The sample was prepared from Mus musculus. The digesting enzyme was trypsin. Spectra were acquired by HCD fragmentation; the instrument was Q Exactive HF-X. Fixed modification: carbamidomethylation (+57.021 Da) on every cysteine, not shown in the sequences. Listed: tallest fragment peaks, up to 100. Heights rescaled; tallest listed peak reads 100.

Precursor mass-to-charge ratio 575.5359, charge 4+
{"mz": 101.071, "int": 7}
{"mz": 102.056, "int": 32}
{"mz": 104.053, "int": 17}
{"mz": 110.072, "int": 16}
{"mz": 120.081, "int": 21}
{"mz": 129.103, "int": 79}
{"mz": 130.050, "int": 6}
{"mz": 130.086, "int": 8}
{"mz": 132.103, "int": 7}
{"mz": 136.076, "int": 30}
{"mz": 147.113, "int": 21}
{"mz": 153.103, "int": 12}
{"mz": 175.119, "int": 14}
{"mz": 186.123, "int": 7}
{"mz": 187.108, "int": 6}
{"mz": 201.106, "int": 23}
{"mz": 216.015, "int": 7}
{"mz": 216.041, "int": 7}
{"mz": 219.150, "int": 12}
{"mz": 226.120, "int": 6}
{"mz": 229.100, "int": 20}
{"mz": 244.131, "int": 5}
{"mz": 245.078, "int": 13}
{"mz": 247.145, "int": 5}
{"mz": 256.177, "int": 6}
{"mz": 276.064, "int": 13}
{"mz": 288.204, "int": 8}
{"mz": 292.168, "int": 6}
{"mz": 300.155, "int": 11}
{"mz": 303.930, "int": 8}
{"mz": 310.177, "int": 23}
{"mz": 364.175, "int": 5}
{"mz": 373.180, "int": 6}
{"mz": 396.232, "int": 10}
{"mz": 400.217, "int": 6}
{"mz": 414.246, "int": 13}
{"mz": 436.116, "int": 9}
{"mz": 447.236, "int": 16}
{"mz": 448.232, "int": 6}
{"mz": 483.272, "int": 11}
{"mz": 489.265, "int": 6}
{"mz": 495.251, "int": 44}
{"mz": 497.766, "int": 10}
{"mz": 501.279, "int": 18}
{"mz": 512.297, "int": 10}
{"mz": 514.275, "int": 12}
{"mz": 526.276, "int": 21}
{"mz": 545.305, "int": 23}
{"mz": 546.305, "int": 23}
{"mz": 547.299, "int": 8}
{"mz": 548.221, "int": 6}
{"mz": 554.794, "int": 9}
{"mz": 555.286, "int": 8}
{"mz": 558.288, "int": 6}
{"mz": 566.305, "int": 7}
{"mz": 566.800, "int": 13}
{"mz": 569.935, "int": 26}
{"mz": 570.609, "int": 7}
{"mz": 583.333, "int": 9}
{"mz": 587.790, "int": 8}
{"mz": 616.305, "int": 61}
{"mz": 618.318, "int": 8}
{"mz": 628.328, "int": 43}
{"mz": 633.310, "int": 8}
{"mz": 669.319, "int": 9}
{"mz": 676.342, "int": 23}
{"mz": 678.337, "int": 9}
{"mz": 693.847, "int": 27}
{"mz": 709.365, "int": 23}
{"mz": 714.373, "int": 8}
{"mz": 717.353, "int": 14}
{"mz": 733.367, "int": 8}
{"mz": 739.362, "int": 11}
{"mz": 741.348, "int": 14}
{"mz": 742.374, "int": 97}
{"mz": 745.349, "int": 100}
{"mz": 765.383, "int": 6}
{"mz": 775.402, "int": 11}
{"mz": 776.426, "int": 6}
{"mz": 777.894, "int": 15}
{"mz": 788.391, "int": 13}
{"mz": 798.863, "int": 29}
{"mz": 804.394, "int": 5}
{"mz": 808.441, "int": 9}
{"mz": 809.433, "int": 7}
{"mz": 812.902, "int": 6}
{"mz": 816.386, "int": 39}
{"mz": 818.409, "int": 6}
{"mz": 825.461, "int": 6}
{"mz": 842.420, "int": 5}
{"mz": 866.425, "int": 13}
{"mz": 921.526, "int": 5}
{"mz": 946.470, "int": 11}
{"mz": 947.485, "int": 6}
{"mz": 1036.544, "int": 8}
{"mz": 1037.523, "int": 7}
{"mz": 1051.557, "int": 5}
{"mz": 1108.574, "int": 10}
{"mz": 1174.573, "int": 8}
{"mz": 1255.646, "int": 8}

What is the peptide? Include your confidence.
RVGTSDEAPMFGDKVYVHYK, near certain

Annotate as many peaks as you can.
* 102.056 = immonium E
* 104.053 = immonium M
* 110.072 = immonium H
* 120.081 = immonium F
* 129.103 = y1-H2O
* 130.086 = y1-NH3
* 136.076 = immonium Y
* 147.113 = y1
* 201.106 = internal PM-CO
* 229.100 = internal PM
* 244.131 = internal DK
* 245.078 = internal DE
* 256.177 = b2
* 292.168 = y2-H2O
* 310.177 = y2
* 364.175 = b7-H2O++
* 373.180 = b7++
* 396.232 = b4-H2O
* 400.217 = internal GDKV
* 414.246 = b4
* 447.236 = y3
* 483.272 = b5-H2O
* 495.251 = y12+++
* 501.279 = b5
* 546.305 = y4
* 548.221 = internal PMFGD
* 554.794 = y9++
* 616.305 = b6
* 628.328 = y10++
* 693.847 = y11++
* 709.365 = y5
* 717.353 = a7
* 733.367 = y12-H2O++
* 742.374 = y12++
* 745.349 = b7
* 777.894 = y13++
* 788.391 = a8
* 808.441 = y6
* 816.386 = b8
* 842.420 = y14++
* 1051.557 = y8
* 1108.574 = y9
* 1255.646 = y10

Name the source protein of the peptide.
Peptidyl-prolyl cis-trans isomerase FKBP5 (Fkbp5, Q64378), residues 39 to 58.